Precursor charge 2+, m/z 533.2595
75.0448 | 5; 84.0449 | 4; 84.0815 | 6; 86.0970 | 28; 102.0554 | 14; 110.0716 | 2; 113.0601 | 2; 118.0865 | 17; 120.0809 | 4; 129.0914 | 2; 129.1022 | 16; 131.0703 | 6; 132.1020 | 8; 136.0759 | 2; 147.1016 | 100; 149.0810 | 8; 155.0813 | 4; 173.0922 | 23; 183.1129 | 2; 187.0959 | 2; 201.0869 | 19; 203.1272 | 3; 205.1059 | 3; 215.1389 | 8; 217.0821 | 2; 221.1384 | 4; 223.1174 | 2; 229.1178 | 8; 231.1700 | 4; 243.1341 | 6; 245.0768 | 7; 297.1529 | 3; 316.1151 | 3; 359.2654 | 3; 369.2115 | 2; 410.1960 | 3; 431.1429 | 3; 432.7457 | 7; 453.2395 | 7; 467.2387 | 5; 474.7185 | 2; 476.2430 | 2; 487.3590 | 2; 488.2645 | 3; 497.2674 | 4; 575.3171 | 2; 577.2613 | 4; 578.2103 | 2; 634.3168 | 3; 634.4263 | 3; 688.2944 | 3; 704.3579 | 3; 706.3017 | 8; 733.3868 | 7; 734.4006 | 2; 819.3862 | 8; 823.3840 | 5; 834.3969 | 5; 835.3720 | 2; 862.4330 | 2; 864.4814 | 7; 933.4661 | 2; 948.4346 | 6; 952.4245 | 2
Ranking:
  LEKGFEDEV: 99%
Elemental formula: C47H72N10O18 | Precursor mass error: +1.7 ppm | Intensity explained: 28% | Cleavages seen: 6 of 8 | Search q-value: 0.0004 | Protein match: eIF5-mimic protein 2 (BZW1, Q7L1Q6) | Measured neutral mass: 1064.504 Da
Fragment matches:
75.0448 | 5 [?]; 84.0449 | 4 [imm(E-H2O)]; 84.0815 | 6 [imm(K-NH3)]; 86.0970 | 28 [imm(L/I)]; 102.0554 | 14 [imm(E)]; 110.0716 | 2 [?]; 113.0601 | 2 [?]; 118.0865 | 17 [y1]; 120.0809 | 4 [imm(F)]; 129.0914 | 2 [?]; 129.1022 | 16 [?]; 131.0703 | 6 [?]; 132.1020 | 8 [?]; 136.0759 | 2 [?]; 147.1016 | 100 [?]; 149.0810 | 8 [?]; 155.0813 | 4 [?]; 173.0922 | 23 [?]; 183.1129 | 2 [?]; 187.0959 | 2 [?]; 201.0869 | 19 [?]; 203.1272 | 3 [?]; 205.1059 | 3 [?]; 215.1389 | 8 [a2]; 217.0821 | 2 [?]; 221.1384 | 4 [?]; 223.1174 | 2 [?]; 229.1178 | 8 [y2-H2O]; 231.1700 | 4 [?]; 243.1341 | 6 [b2]; 245.0768 | 7 [?]; 297.1529 | 3 [?]; 316.1151 | 3 [?]; 359.2654 | 3 [?]; 369.2115 | 2 [?]; 410.1960 | 3 [b7 2+]; 431.1429 | 3 [?]; 432.7457 | 7 [?]; 453.2395 | 7 [?]; 467.2387 | 5 [?]; 474.7185 | 2 [b8 2+]; 476.2430 | 2 [?]; 487.3590 | 2 [?]; 488.2645 | 3 [?]; 497.2674 | 4 [?]; 575.3171 | 2 [b5]; 577.2613 | 4 [?]; 578.2103 | 2 [?]; 634.3168 | 3 [?]; 634.4263 | 3 [?]; 688.2944 | 3 [?]; 704.3579 | 3 [b6]; 706.3017 | 8 [?]; 733.3868 | 7 [?]; 734.4006 | 2 [?]; 819.3862 | 8 [b7]; 823.3840 | 5 [y7]; 834.3969 | 5 [?]; 835.3720 | 2 [?]; 862.4330 | 2 [?]; 864.4814 | 7 [?]; 933.4661 | 2 [?]; 948.4346 | 6 [b8]; 952.4245 | 2 [y8]

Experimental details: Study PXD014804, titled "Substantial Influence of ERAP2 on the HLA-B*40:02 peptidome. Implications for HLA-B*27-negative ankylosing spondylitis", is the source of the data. The sample material stems from Homo sapiens. Sample details: strain: HMy2.C1R transfected with HLA-B*40:02; material: B lymphoblastoid cells; extract: HLA class I-bound peptides (W6/32 immunoaffinity, acid elution). The workflow contained no protease digestion step. Instrument and fragmentation method: Q Exactive, HCD.